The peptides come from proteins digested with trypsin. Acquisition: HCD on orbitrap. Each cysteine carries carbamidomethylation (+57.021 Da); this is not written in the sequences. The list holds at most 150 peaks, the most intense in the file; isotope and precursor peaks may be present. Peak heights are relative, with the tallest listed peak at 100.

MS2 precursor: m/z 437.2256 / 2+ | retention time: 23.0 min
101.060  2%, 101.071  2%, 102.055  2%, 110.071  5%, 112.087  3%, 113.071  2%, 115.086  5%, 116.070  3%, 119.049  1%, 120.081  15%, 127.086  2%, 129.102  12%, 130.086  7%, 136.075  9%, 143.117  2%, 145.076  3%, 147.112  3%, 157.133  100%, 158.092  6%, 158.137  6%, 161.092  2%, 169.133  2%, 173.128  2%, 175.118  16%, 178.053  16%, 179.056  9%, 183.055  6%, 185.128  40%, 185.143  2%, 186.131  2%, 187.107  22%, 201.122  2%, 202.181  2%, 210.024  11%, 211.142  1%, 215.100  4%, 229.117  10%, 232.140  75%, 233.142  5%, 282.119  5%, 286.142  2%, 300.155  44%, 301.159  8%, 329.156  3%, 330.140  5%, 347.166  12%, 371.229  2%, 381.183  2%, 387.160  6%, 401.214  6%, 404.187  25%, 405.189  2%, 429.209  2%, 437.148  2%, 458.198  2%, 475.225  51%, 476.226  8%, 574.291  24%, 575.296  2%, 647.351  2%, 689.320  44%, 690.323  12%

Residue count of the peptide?
9 amino acid residues.

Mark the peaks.
175.118 is y1 | 232.140 is y2 | 347.166 is y3 | 404.187 is y4 | 475.225 is y5 | 574.291 is y6 | 689.320 is y7 | 185.128 is b2 | 300.155 is b3 | 158.092 is y1-NH3 | 329.156 is y3-H2O | 330.140 is y3-NH3 | 387.160 is y4-NH3 | 458.198 is y5-NH3 | 157.133 is a2 | 187.107 is int DV-CO | 201.122 is int LD-CO | 215.100 is int DV | 229.117 is int LD | 112.087 is immonium R-NH3 | 158.137 is a2+i | 186.131 is b2+i | 233.142 is y2+i | 301.159 is b3+i | 405.189 is y4+i | 476.226 is y5+i | 575.296 is y6+i | 690.323 is y7+i

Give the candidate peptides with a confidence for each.
* ALDVAGN(+0.98)GR, probability 99%

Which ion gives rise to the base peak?
The ion at m/z 157.133 is a2, corresponding to the first 2 residues (AL), charge 1+, minus CO.

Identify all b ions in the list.
b2 and b3.

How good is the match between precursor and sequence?
m/z calculated: 437.2249. Resulting error: +1.7 ppm.

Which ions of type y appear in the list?
y1, y2, y3, y4, y5, y6 and y7.